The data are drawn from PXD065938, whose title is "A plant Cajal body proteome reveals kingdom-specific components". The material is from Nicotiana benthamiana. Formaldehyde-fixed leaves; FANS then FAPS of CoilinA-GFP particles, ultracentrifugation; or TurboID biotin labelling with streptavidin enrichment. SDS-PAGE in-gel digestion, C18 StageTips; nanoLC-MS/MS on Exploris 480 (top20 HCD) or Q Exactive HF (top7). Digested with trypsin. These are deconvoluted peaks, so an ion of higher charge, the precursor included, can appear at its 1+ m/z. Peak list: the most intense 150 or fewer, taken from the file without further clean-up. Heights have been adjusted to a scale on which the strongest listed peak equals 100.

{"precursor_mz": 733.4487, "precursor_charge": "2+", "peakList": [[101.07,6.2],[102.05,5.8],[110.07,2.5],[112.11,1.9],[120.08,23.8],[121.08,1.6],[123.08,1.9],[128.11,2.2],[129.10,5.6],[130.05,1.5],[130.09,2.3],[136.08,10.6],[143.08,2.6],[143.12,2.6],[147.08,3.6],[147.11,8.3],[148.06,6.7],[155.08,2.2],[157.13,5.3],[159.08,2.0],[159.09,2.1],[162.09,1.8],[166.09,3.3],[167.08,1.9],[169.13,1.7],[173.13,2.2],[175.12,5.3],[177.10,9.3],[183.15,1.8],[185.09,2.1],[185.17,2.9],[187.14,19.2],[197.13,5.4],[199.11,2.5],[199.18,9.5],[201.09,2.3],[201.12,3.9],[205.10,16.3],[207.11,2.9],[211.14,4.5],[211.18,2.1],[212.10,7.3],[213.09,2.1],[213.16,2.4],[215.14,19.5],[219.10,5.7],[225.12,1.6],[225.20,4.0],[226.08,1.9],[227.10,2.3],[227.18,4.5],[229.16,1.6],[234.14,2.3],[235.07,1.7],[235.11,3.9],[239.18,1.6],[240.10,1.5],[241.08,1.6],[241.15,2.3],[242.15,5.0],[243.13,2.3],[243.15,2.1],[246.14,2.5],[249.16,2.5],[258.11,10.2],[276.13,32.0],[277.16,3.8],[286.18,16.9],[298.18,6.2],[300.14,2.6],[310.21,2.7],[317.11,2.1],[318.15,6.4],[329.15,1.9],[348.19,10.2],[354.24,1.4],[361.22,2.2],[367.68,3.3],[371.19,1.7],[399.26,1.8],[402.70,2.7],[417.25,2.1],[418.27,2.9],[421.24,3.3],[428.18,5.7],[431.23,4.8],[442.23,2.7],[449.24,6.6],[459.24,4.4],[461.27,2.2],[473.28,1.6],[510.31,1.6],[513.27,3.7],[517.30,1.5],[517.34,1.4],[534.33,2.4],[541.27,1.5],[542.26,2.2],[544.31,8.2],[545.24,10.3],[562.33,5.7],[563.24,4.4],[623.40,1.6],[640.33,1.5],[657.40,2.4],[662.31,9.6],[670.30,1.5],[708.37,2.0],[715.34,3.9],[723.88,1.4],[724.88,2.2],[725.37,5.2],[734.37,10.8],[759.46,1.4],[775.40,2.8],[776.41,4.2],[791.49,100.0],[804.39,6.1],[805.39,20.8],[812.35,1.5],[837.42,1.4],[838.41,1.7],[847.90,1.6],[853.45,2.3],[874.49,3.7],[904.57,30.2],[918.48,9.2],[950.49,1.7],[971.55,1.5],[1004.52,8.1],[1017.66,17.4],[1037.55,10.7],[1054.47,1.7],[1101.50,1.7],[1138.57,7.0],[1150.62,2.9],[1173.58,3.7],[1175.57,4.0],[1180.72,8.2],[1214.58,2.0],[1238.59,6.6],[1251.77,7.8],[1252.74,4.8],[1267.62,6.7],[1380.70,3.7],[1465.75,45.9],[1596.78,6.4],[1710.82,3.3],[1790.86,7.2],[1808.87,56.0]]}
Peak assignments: imm(H) 110.07; imm(Y) 136.08; y1 175.12; a2 187.14; b2-H2O 197.13; b2 215.14; b3 286.18; int. LAY 348.19; a4 421.24; b4-H2O 431.23; b4 449.24; int. LAYL 461.27; y4 510.31; a5 534.33; b5-H2O 544.31; b5 562.33; y5 623.40; b6-H2O 657.40; y7 791.49; y8 904.57; y9 1017.66; y10 1180.72; y11 1251.77
Sequence: TLAYLLPALVHVR - 99%
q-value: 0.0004
Stretches of unproven order: T1-L2, P7-A8, V10-V12